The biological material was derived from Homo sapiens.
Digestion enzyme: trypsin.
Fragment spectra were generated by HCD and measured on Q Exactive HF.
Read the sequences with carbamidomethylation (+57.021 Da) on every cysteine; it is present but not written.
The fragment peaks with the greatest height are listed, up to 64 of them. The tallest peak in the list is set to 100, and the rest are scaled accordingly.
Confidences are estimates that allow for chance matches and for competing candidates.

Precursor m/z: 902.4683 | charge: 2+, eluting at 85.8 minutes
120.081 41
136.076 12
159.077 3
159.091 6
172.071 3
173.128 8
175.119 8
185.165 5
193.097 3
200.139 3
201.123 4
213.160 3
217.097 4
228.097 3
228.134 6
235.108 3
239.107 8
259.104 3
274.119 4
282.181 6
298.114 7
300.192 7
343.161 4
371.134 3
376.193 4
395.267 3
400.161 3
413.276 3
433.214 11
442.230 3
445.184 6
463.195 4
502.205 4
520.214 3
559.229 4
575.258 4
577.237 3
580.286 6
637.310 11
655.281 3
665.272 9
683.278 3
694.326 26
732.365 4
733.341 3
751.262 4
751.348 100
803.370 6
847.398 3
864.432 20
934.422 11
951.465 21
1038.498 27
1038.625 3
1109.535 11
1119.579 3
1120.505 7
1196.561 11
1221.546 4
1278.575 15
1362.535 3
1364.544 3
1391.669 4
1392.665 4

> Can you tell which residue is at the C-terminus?
Arginine [R].

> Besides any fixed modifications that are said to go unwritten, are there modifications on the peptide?
Negative.

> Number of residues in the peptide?
18 residues in total.

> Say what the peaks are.
175.119 [y1], 732.365 [y8], 847.398 [y9], 934.422 [y10], 1120.505 [y11], 1221.546 [y12], 1278.575 [y13], 1391.669 [y14], 213.160 [b2], 300.192 [b3], 413.276 [b4], 282.181 [b3-H2O], 395.267 [b4-H2O], 185.165 [a2], 159.091 [imm(W)], 1392.665 [y14 13C]

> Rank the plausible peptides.
LVSLLGTWSDTSSGGPAR, probability 99%

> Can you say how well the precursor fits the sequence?
Against the calculated m/z of 902.4654, the error is +3.2 ppm.